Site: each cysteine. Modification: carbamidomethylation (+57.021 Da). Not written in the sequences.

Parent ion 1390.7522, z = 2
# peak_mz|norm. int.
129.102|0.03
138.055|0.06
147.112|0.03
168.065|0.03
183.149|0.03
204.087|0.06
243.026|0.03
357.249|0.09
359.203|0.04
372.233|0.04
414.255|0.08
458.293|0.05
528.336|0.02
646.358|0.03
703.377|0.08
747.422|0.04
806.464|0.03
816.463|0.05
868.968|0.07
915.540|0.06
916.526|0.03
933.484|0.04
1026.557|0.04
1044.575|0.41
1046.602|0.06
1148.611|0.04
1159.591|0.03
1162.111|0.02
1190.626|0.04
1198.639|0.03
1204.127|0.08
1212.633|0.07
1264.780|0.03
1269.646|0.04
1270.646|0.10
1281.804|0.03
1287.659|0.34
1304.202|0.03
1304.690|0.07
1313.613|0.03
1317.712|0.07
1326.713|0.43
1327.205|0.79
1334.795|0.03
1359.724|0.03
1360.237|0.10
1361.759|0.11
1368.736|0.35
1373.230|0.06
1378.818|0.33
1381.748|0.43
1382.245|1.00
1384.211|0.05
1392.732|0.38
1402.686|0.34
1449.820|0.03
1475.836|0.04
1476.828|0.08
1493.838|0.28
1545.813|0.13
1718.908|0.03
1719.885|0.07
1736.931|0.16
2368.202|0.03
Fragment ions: y(1) = 147.112 | y(3) = 357.249 | y(4) = 458.293 | y(6) = 646.358 | y(7) = 703.377 | y(8) = 816.463 | y(9) = 915.540 | y(10) = 1044.575 | y(11) = 1159.591 | y(12) = 1287.659 | y(13) = 1402.686 | b(3) = 414.255 | b(12) = 1378.818 | b(13) = 1493.838 | b(13)^2+ = 747.422 | b(15) = 1736.931 | b(15)^2+ = 868.968 | b(16)^2+ = 933.484 | b(21)^2+ = 1162.111 | b(22)^2+ = 1212.633 | b(24)^2+ = 1317.712 | y(1)-H2O = 129.102 | y(10)-H2O = 1026.557 | y(12)-H2O = 1269.646 | y(12)-NH3 = 1270.646 | b(7)-NH3 = 806.464 | b(13)-H2O = 1475.836 | b(13)-NH3 = 1476.828 | b(15)-H2O = 1718.908 | b(15)-NH3 = 1719.885 | b(22)-NH3^2+ = 1204.127 | p-H2O^2+ = 1381.748 | p-NH3^2+ = 1382.245
Likeliest peptide: TRRPNVVLLLTDDQDEVLGGMTPLK (99%)
Precursor mass error: -0.1 ppm
Intensity explained: 59%
Bonds covered: 12 of 24
Source protein: N-acetylglucosamine-6-sulfatase (GNS, P15586)
Residues: 44-68
Species: Homo sapiens
Observed mass: 2779.490 Da
Order not fixed by the main ion series: T1-R3, P4-D12, G20-M21, P23-L24

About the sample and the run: The sample was sourced from Homo sapiens. The spectra were recorded with HCD fragmentation.